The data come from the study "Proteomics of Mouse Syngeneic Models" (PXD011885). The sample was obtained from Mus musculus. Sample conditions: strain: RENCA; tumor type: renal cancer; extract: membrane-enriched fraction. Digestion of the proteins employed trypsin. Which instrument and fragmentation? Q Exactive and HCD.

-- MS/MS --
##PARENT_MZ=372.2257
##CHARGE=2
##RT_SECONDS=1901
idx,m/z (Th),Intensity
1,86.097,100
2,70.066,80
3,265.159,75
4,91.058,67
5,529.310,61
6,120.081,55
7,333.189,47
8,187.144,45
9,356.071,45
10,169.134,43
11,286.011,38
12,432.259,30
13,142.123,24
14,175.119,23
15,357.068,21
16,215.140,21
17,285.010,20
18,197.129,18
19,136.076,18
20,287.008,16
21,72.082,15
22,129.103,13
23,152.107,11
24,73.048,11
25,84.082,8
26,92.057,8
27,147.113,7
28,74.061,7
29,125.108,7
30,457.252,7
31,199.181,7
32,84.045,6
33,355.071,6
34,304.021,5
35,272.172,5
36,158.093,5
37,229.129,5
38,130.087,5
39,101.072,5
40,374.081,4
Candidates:
  LTPVSAR | strong, 95%
Modified residues: none | Formula: C32H58N10O10 | Theoretical neutral mass: 742.4337 Da | Error: +4.2 ppm | Intensity explained: 53% | Cleavages seen: 4 of 6 | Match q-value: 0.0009 | Observed mass: 742.437 Da | Order taken from the database: L1-T2, S5-A6
Assigned peaks:
- 86.097: immonium L/I
- 70.066: immonium P
- 265.159: y5(2+)
- 529.310: y5
- 333.189: y3
- 187.144: a2
- 432.259: y4
- 175.119: y1
- 215.140: b2
- 197.129: b2-18
- 72.082: immonium V
- 74.061: immonium T
- 158.093: y1-17
- 229.129: y2-17